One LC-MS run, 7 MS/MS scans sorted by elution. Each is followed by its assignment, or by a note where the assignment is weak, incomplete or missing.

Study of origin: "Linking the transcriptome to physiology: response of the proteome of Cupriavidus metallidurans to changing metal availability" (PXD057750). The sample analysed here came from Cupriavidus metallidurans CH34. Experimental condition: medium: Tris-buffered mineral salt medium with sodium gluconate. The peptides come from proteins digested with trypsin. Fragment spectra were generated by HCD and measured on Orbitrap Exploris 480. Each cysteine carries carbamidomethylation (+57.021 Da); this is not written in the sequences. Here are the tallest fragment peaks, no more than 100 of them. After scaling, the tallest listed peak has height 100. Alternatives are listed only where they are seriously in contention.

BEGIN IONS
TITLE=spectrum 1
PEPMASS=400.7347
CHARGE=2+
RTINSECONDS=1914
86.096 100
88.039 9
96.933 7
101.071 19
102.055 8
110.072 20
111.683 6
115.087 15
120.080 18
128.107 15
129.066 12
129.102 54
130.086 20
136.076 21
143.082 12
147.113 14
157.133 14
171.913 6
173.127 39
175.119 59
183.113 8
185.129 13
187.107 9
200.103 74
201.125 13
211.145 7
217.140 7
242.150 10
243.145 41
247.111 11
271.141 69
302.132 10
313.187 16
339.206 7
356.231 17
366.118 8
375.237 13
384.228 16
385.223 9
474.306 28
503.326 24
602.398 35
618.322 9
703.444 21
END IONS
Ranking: no peptide assigned

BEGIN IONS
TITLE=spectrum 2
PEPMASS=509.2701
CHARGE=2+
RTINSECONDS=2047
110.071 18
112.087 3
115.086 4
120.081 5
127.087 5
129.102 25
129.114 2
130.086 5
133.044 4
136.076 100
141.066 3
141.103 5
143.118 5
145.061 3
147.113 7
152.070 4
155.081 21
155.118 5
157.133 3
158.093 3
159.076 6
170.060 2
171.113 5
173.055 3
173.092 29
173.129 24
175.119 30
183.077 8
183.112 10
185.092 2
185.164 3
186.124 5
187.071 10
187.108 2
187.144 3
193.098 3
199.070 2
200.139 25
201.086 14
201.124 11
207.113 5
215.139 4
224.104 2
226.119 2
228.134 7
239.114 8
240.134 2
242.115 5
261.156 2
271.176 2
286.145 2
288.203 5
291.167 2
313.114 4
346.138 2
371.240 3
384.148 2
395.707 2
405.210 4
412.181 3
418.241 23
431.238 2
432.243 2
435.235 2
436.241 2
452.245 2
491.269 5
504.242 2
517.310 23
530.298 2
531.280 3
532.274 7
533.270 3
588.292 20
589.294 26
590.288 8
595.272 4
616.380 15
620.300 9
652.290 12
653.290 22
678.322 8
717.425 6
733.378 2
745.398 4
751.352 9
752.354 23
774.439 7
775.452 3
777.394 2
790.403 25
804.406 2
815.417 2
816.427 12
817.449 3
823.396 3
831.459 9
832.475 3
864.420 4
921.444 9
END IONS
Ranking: no confident match

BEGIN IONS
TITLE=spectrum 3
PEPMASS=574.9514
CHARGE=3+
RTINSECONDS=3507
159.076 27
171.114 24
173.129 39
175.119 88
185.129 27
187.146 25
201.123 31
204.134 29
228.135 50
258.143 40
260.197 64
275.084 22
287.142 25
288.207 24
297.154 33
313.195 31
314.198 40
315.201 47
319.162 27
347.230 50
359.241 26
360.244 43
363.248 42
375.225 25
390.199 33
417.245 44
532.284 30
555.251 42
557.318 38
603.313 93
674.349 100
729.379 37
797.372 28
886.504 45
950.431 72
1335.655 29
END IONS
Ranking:
* AVLDHNAGGDVAADLER - 90%
Calculated monoisotopic mass: 1721.8333 Da
Bonds covered: 6 of 16
From protein: Flagellar secretion chaperone FliS (fliS, Q1LCL2)
Position in protein: 72-88
Fragment assignments: 171.114 -> b2+, 175.119 -> y1+, 417.245 -> y3+, 603.313 -> y5+, 674.349 -> y6+, 950.431 -> b10+

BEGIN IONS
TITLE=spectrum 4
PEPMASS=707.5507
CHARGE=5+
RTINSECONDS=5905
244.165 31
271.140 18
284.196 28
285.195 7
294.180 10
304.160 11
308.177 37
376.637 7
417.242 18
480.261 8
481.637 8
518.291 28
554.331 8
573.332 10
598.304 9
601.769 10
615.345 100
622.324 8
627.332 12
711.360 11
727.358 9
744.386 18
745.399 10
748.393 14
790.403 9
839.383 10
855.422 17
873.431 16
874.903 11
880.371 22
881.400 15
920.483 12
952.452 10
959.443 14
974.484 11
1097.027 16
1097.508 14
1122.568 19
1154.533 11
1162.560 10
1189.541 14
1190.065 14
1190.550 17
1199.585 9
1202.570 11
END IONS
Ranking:
* VLALAEQHPNLYASVGVHPDYEEGAEEPTLER - 90%
Calculated monoisotopic mass: 3532.7110 Da
Bonds covered: 8 of 31
From protein: Metallodependent hydrolase, TatD family (Rmet_1825, Q1LMC2)
Position in protein: 46-77
Fragment assignments: 284.196 -> b3+, 304.160 -> y2+, 308.177 -> y5++, 417.242 -> y3+, 480.261 -> b9++, 518.291 -> y4+, 615.345 -> y5+, 727.358 -> y6-NH3+, 744.386 -> y6+, 745.399 -> b14-H2O++, 855.422 -> y7-H2O+, 873.431 -> y7+

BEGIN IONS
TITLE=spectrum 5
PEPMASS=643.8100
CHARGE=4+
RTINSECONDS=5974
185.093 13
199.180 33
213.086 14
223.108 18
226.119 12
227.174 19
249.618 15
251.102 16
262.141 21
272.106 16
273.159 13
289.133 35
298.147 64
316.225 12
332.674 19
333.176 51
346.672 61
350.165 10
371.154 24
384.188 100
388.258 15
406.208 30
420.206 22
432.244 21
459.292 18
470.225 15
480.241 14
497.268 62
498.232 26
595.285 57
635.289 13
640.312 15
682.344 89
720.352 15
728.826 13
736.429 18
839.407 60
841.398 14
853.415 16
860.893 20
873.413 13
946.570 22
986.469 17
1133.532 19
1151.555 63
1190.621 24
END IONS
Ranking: unidentified

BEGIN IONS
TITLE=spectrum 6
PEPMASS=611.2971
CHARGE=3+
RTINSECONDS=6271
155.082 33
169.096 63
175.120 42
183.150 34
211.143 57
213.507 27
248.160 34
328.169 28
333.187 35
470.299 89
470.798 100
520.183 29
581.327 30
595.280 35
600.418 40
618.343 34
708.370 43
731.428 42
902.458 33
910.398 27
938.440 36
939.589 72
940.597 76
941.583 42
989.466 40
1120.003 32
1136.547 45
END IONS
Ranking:
* QALGYYFSGHLFDASR - 90%
Calculated monoisotopic mass: 1830.8689 Da
Bonds covered: 7 of 15
From protein: DNA polymerase III subunit alpha (dnaE, Q1LQD6)
Position in protein: 964-979
Fragment assignments: 175.120 -> y1+, 333.187 -> y3+, 595.280 -> y5+, 708.370 -> y6+, 902.458 -> y8+, 989.466 -> y9+, 1136.547 -> y10+

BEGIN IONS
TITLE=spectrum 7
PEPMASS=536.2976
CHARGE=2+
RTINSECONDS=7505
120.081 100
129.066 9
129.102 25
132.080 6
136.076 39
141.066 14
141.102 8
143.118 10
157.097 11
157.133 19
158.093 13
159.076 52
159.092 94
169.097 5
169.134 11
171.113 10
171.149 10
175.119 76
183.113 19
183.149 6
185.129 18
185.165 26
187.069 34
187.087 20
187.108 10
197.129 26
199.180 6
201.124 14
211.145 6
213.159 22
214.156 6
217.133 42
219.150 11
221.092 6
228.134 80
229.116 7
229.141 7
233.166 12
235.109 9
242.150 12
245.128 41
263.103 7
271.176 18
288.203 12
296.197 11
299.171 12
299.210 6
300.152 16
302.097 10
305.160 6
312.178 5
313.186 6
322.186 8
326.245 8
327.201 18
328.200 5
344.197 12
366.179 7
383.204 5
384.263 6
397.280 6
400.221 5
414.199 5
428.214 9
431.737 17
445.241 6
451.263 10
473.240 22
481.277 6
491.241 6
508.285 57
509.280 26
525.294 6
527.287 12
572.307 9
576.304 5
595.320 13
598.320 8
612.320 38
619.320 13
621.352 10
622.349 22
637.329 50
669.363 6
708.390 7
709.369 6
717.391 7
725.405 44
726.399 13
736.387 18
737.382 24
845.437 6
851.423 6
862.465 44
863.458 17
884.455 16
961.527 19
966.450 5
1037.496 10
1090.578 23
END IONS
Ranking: not identified
Some peaks fit a peptide that may have been co-isolated: DALAGVAIPFVEVHLSNVHR (4+, m/z 536.80): 175.119 -> y1+, 312.178 -> y2+, 428.214 -> b5+, 598.320 -> b7+, 612.320 -> y5+, 725.405 -> y6+, 862.465 -> y7+, 961.527 -> y8+, 1090.578 -> y9+